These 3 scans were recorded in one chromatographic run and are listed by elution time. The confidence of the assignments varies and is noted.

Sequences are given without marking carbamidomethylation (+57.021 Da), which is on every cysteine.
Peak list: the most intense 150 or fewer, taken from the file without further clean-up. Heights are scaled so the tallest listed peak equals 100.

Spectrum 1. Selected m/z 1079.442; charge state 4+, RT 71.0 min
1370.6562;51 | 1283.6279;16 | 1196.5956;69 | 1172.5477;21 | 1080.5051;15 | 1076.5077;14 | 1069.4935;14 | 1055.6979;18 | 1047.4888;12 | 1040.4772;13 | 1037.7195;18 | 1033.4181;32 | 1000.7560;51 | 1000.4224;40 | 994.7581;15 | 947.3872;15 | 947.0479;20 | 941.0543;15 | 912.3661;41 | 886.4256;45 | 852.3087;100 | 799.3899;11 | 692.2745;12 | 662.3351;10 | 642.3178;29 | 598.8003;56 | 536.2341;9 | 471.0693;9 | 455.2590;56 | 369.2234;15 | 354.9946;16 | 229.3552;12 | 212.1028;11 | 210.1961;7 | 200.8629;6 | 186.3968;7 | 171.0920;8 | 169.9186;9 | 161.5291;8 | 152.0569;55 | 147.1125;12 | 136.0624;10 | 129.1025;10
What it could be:
1) NTADHDES(ph)PPRT(ph)PTGNAPSSES(ph)DIDISSPNVSHDESIAK - 0.20
2) NTADHDES(ph)PPRT(ph)PTGNAPSS(ph)ESDIDISSPNVSHDESIAK - 0.20
3) NTADHDES(ph)PPRT(ph)PTGNAPS(ph)SESDIDISSPNVSHDESIAK - 0.20
4) NT(ph)ADHDESPPRT(ph)PTGNAPSSES(ph)DIDISSPNVSHDESIAK - 0.05
The site of the modification is ambiguous.
Matched peaks (first sequence): 147.1125 -> y1, 662.3351 -> y6, 799.3899 -> y7, 886.4256 -> y8, 1196.5956 -> y11, 598.8003 -> y11(2+), 1283.6279 -> y12, 642.3178 -> y12(2+), 1370.6562 -> y13, 129.1025 -> y1-H2O, 852.3087 -> b8-H3PO4, 692.2745 -> b12-H3PO4(2+), 912.3661 -> b17-H3PO4(2+), 212.1028 -> internal PN

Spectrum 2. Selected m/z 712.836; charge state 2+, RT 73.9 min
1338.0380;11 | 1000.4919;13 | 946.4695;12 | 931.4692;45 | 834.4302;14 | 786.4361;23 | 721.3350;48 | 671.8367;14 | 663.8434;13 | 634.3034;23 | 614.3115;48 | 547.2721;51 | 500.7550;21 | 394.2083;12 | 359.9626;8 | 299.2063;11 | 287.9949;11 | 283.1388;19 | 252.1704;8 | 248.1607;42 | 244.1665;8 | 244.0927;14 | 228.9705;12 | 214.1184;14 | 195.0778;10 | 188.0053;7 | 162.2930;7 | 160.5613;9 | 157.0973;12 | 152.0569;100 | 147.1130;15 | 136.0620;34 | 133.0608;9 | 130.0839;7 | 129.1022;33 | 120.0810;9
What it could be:
1) VGGLS(ph)PLSSPSDTK - 0.99
Mods: phosphorylation on S5; Intensity explained: 52%; Source protein: Apoptotic chromatin condensation inducer in the nucleus (ACIN1, Q9UKV3); Organism: Homo sapiens
Matched peaks: 147.1130 -> y1, 248.1607 -> y2, 547.2721 -> y5, 634.3034 -> y6, 721.3350 -> y7, 931.4692 -> y9, 157.0973 -> b2, 214.1184 -> b3, 130.0839 -> y1-NH3, 1000.4919 -> y10-H3PO4, 500.7550 -> y10-H3PO4(2+), 614.3115 -> y13-H3PO4(2+), 129.1022 -> a2, 663.8434 -> prec-H3PO4(2+)

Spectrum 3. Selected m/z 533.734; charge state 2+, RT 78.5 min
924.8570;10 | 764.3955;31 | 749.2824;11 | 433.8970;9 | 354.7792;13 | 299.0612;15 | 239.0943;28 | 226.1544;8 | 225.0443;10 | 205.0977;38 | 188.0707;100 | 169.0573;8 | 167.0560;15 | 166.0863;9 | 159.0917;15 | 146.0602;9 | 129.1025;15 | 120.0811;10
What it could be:
1) KPSGS(ph)PDLW - 0.75
2) KPS(ph)GSPDLW - 0.15
The site of the modification is ambiguous.
Source protein: Chromosome alignment-maintaining phosphoprotein 1 (CHAMP1, Q96JM3); Organism: Homo sapiens
Matched peaks (first sequence): 205.0977 -> y1, 226.1544 -> b2, 749.2824 -> b7, 764.3955 -> b8-H3PO4, 159.0917 -> imm. W

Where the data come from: Origin (species): Homo sapiens. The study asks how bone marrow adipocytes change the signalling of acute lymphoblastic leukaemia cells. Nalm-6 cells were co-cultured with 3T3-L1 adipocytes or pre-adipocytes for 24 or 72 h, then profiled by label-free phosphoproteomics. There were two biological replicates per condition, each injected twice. The digesting enzyme was trypsin. Instrument used: Q Exactive.